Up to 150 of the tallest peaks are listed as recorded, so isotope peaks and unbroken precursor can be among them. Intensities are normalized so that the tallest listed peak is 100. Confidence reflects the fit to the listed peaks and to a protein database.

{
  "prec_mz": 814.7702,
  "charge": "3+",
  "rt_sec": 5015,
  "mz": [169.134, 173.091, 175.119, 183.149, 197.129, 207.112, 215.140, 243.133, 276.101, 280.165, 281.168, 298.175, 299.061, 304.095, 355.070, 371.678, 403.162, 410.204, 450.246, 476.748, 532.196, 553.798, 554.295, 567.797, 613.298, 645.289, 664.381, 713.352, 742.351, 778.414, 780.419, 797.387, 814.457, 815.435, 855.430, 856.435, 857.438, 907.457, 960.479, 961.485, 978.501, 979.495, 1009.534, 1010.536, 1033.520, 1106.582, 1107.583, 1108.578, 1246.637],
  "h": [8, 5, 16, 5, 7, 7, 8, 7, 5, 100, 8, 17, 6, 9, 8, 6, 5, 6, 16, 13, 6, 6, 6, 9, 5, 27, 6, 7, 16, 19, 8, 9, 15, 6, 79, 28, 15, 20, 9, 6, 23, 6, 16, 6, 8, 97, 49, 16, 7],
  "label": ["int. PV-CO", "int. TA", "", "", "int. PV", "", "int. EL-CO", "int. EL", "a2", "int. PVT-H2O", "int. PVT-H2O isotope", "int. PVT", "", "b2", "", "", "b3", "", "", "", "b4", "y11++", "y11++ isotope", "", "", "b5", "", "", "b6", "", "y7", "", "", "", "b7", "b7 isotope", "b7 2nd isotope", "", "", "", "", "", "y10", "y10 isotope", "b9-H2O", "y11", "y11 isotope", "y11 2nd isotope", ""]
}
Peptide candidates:
* (+43.01)-MEVELPLPVTALPGTATANAYIK [40%]
* none of these [60%]

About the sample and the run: The analysed material came from Dreissena polymorpha. The protein sample was treated with trypsin for digestion. Acquired on Q Exactive HF.